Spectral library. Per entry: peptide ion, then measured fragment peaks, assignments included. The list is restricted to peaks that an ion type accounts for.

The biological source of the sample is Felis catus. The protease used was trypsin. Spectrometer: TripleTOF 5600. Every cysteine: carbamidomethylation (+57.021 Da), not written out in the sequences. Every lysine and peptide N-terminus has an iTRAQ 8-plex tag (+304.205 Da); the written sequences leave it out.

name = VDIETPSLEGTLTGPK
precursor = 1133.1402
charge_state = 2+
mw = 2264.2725
          m/z    norm. int.    assignment
      376.289            98            a1
      404.285           414            b1
      519.303          1000            b2
      548.367           259            y2
      604.394            98            a3
      632.385           290            b3
      706.430           205            y4
      761.429           451            b4
      819.539           135            y5
      844.477           218        b5-H2O
      862.494           474            b5
      977.603            92            y7
     1106.646           130            y8
     1124.150           105 precursor-H2O²⁺
     1124.625            98 precursor-NH3²⁺
     1219.706            94            y9
     1288.710           129            b9
     1403.788            99           y11
     1446.772           190           b11
Probability: 0.99